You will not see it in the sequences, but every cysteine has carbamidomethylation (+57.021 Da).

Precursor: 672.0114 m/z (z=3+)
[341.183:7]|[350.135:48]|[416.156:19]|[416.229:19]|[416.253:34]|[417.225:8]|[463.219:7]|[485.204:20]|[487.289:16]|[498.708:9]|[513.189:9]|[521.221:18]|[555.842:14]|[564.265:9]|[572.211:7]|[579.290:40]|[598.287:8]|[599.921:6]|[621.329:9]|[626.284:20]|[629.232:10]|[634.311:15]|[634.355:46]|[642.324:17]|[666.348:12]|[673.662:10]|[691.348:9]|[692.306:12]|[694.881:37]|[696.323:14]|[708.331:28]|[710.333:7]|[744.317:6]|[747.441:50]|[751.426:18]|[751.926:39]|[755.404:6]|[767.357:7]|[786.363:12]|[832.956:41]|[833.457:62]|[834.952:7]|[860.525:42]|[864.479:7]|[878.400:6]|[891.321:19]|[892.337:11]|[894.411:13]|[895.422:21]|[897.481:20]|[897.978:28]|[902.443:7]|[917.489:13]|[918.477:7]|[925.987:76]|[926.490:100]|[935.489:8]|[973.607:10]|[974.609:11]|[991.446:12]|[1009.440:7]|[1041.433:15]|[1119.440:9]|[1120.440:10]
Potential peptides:
* YGEYIYDHIILFAPATK: probable
PTMs: none
Formula: C98H140N20O26
Theoretical neutral mass: 2013.0248 Da
Error: -6.1 ppm
Bonds covered: 12 of 16
Stretches of unproven order: Y6-D7, P14-K17
Identified fragments: 416.253 -> y4, 487.289 -> y5, 634.355 -> y6, 747.441 -> y7, 860.525 -> y8, 973.607 -> y9, 555.842 -> y10^2+, 694.881 -> y12^2+, 751.426 -> y13^2+, 832.956 -> y14^2+, 897.481 -> y15^2+, 925.987 -> y16^2+, 350.135 -> b3, 626.284 -> b5, 1041.433 -> b8, 521.221 -> b8^2+, 634.311 -> b10^2+, 917.489 -> y16-NH3^2+, 598.287 -> a5, 666.348 -> p-NH3^3+, 341.183 -> int APAT, 416.156 -> int YDH, 463.219 -> int GEYI, 833.457 -> y14^2+ isotope, 897.978 -> y15^2+ isotope, 926.490 -> y16^2+ isotope, 974.609 -> y9 isotope

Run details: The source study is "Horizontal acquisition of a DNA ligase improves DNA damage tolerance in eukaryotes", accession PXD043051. This one is from Adineta vaga. Digestion enzyme: trypsin. Data were collected on timsTOF Pro.